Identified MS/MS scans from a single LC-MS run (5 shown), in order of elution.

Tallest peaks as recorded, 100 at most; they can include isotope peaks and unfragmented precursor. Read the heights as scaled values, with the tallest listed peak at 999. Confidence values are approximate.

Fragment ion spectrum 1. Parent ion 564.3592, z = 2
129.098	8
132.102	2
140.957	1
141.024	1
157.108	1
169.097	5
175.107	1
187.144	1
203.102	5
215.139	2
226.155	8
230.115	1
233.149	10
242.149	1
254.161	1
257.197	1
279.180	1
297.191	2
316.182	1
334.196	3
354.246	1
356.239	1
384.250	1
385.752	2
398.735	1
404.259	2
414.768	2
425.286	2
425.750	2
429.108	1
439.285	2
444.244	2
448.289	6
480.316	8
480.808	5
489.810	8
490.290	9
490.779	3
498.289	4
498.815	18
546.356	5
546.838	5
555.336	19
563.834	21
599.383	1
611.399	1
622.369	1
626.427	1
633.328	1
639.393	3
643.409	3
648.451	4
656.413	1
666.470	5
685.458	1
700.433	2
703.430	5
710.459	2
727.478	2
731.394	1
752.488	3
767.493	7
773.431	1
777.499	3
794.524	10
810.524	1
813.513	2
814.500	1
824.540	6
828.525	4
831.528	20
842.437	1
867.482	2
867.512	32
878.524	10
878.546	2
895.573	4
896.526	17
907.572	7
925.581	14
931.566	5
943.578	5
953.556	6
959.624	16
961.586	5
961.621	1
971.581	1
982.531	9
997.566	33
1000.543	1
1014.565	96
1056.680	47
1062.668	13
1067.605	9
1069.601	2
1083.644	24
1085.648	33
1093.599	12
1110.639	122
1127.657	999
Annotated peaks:
y1 +L: 132.10
y2 +T: 233.15
y3 +T: 334.20
y6 +KIQ: 703.43
y7 +K: 831.53
y8 +K: 959.62
y8^2: 480.32
y9 +P: 1056.68
b2 +AP: 169.10
b3 +K: 297.19
b4 +K: 425.29
b6 +KI: 666.47
b7 +Q: 794.52
b8 +T: 895.57
b8^2: 448.29
b9^2 +T: 498.82
y2-H2O: 215.14
y4-H2O: 444.24
y7-H2O: 813.51
y7-NH3: 814.50
b3-H2O: 279.18
b6-H2O: 648.45
b7-NH3: 777.50
b8-NH3: 878.55
b8-H2O^2: 439.29
b9-H2O^2: 489.81
Match: APKKKIQTTL (prob. 0.90)
PTMs: none
Molecular formula: C51H94N14O14
Species: Homo sapiens
Observed mass: 1126.704 Da
Order taken from the database: K5-I6

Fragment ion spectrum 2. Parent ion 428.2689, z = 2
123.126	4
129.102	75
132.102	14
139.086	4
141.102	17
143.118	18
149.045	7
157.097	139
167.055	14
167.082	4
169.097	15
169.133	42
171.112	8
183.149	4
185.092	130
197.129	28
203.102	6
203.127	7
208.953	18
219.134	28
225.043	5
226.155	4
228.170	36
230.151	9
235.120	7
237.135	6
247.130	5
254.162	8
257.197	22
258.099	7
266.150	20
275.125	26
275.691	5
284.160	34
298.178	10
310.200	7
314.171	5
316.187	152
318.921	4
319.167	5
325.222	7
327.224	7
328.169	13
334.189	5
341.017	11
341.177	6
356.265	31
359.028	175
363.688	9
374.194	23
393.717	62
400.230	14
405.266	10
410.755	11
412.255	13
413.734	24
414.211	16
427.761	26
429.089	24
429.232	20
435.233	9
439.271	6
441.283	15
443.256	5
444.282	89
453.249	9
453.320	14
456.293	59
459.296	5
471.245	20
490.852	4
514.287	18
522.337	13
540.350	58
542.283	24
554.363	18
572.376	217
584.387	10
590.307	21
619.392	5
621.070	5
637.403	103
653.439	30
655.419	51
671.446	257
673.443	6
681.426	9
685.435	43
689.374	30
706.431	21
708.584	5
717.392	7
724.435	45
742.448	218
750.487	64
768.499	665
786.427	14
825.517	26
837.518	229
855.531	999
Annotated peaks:
y1 +L: 132.10
y2 +S: 219.13
y3 +P: 316.19
y4 +K: 444.28
y5 +K: 572.38
y6 +V: 671.45
y7 +P: 768.50
b2 +SP: 185.09
b3 +V: 284.16
b4 +K: 412.26
b5 +K: 540.35
b6 +P: 637.40
b7 +S: 724.44
y3-H2O: 298.18
y5-H2O: 554.36
y6-H2O: 653.44
y6-H2O^2: 327.22
y7-H2O: 750.49
b2-H2O: 167.08
b3-H2O: 266.15
b5-H2O: 522.34
b6-H2O: 619.39
b6-H2O^2: 310.20
b7-H2O: 706.43
a2: 157.10
precursor: 855.53
PV-CO internal: 169.13
PV internal: 197.13
KP internal: 226.16
VK internal: 228.17
KK internal: 257.20
PVK internal: 325.22
VKK internal: 356.27
KKPS internal: 441.28
PVKK internal: 453.32
Match: SPVKKPSL (prob. 0.99)
PTMs: none
Molecular formula: C39H70N10O11
Species: Homo sapiens
Observed mass: 854.523 Da
Order taken from the database: none

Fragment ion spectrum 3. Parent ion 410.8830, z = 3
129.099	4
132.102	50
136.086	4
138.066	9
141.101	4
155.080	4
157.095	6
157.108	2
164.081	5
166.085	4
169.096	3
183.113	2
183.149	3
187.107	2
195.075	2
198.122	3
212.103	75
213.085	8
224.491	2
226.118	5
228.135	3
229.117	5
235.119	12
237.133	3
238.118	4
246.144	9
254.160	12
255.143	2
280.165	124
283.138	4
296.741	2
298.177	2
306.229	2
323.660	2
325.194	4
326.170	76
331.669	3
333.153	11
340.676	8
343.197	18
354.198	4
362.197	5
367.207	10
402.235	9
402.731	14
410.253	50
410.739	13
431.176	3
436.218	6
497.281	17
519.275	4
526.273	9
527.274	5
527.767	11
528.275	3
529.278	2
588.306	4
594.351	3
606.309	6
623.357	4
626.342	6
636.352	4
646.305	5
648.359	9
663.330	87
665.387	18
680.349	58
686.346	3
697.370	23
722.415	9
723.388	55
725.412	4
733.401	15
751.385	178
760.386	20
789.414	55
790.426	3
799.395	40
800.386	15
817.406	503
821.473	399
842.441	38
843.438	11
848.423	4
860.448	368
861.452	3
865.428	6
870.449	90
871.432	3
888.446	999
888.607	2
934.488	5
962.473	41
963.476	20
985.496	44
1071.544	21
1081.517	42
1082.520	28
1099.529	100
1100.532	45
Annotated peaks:
y1 +L: 132.10
y2 +N: 246.14
y3 +P: 343.20
b2 +HP: 235.12
b4 +RQ: 519.28
b5 +S: 606.31
b6 +G: 663.33
b7 +P: 760.39
b8 +G: 817.41
b9 +A: 888.45
b10 +P: 985.50
b11 +N: 1099.53
y2-H2O: 228.14
y2-NH3: 229.12
y3-NH3: 326.17
b3-H2O^2: 187.11
b5-H2O: 588.31
b6-NH3: 646.31
b6-NH3^2: 323.66
b8-H2O: 799.40
b8-NH3: 800.39
b11-H2O: 1081.52
a8: 789.41
a9: 860.45
a11: 1071.54
AP-CO internal: 141.10
GP internal: 155.08
AP internal: 169.10
PN internal: 212.10
PGA internal: 226.12
PR internal: 254.16
APN internal: 283.14
PRQSG internal: 526.27
PRQSG internal iso1: 527.27
PRQSG internal iso2: 528.28
PRQSG internal iso3: 529.28
a9 iso1: 861.45
b11-H2O iso1: 1082.52
b11 iso1: 1100.53
Match: HPRQSGPGAPNL (prob. 0.99)
PTMs: none
Molecular formula: C52H83N19O16
Species: Homo sapiens
Observed mass: 1229.627 Da
Order taken from the database: H1-P2, R3-Q4

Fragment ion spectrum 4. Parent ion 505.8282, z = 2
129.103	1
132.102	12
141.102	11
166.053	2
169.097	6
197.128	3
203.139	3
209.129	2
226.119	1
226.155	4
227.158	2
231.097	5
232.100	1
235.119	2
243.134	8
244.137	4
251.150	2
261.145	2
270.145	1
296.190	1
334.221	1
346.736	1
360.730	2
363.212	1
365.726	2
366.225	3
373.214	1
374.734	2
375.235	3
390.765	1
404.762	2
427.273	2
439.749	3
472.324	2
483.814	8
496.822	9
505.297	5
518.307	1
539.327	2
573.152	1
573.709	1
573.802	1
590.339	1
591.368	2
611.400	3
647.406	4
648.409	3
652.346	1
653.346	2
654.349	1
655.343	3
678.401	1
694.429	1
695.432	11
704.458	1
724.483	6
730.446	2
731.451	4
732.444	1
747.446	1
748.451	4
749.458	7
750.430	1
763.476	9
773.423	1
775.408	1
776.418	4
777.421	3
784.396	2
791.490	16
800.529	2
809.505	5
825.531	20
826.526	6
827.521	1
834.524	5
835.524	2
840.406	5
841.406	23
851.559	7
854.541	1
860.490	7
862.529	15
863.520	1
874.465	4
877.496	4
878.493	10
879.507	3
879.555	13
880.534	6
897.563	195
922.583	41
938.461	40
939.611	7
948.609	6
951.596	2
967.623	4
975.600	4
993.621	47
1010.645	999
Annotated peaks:
y1 +L: 132.10
y2 +A: 203.14
y4 +RL: 472.32
y8: 939.61
b2 +AP: 169.10
b3 +T: 270.15
b5 +LR: 539.33
b6 +R: 695.43
b7^2 +L: 404.76
b8 +A: 879.56
y5-NH3: 611.40
y6-NH3: 724.48
y7-NH3: 825.53
y8-NH3: 922.58
b6-NH3: 678.40
b7-NH3: 791.49
b8-NH3: 862.53
a2: 141.10
a8: 851.56
precursor-H2O^2: 496.82
precursor: 1010.65
Match: APTLRRLAL (prob. 0.90)
PTMs: none
Molecular formula: C45H83N15O11
Species: Homo sapiens
Observed mass: 1009.642 Da
Order taken from the database: L4-R5

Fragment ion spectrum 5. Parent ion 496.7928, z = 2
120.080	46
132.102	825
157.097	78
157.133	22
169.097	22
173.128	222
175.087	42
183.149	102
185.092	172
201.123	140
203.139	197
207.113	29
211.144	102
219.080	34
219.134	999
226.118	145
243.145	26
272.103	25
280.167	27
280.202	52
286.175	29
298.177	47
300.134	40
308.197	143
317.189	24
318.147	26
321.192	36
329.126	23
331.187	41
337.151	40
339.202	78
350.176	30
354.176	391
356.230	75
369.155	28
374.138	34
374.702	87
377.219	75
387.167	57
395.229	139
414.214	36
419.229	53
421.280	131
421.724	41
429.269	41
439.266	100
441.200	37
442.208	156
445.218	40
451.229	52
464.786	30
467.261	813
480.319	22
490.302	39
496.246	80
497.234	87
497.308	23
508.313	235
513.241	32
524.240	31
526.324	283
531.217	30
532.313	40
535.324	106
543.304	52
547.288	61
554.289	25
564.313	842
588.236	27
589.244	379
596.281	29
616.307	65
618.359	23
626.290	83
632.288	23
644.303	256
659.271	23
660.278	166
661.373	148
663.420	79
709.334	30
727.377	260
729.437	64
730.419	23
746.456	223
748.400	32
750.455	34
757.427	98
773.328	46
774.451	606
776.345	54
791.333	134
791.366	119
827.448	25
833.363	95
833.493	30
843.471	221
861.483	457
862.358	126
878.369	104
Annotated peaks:
y1 +L: 132.10
y4 +PSI: 429.27
y5 +P: 526.32
b2 +LP: 211.14
b4 +GA: 339.20
b5 +Q: 467.26
b6 +P: 564.31
b7 +P: 661.37
b8 +S: 748.40
b9 +I: 861.48
y5-H2O: 508.31
b4-H2O: 321.19
b6-NH3: 547.29
b9-H2O: 843.47
a2: 183.15
a5: 439.27
a9: 833.49
PGA internal: 226.12
PSI-H2O internal: 280.17
PSI internal: 298.18
PGAQ internal: 354.18
PPSI internal: 395.23
PGAQP internal: 451.23
Match: LPGAQPPSIL (prob. 0.99)
PTMs: none
Molecular formula: C46H77N11O13
Species: Homo sapiens
Observed mass: 991.571 Da
Order taken from the database: L1-P2, G3-A4

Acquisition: This sample is of Homo sapiens origin. Sample details: strain: C1R.B*07:02; material: B-lymphoblastoid cells; genotype: transfected with HLA-B*07:02; treatment: uninfected; extract: HLA class I peptides immunopurified with W6/32 antibody; fraction: pool 9. The peptides under study were measured in the absence of a protease digestion step. Spectra were acquired on Q Exactive.